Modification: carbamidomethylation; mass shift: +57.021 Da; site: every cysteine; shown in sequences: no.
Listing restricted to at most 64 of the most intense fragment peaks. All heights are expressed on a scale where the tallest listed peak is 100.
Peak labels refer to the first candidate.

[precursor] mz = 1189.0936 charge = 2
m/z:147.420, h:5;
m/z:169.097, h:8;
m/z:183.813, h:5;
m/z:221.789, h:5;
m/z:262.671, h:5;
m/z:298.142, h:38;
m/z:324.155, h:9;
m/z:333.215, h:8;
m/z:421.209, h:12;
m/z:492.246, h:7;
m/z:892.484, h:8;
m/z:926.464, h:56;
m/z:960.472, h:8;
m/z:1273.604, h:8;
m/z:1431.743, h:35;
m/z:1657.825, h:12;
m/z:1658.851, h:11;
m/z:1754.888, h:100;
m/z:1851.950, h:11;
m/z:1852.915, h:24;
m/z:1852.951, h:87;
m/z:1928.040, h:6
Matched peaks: 333.215: y3 +SVK, 892.484: y8, 1431.743: y13, 1657.825: y15 +PE, 1754.888: y16 +P, 1851.950: y17 +P, 926.464: y17^2+, 169.097: internal PA, 298.142: internal EPA, 324.155: internal EPP, 421.209: internal EPPP, 492.246: internal PAEPP
Proposed peptide: VEPAEPPPEPAELEPTDFVSVK
Match confidence: fairly confident, 90%
Alternative assignments: none in contention
PTMs: none
Chemical formula: C108H165N23O37
Calculated mass: 2376.1737 Da
Matched intensity: 65%
Bonds covered: 6 of 21
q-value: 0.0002
Protein match: Zinc finger protein Xfin-like (LOC113502147, A0A7E5WG01)
Protein positions: 1817-1838
Neutral mass: 2376.173 Da
Residues the ladder does not order: V1-E5, P8-E9, P10-E14, P15-V19, S20-K22

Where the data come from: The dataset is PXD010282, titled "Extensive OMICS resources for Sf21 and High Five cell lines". Species in the dataset: Spodoptera frugiperda and Trichoplusia ni. Sample details: strain: High Five; material: cells; extract: tryptic peptides, high pH reversed-phase prefractionated; method: MaxQuant Andromeda peak list, HCD FTMS. The enzyme used for digestion was trypsin. Multiply charged fragments may be listed at their singly charged m/z, since the data were charge-deconvoluted.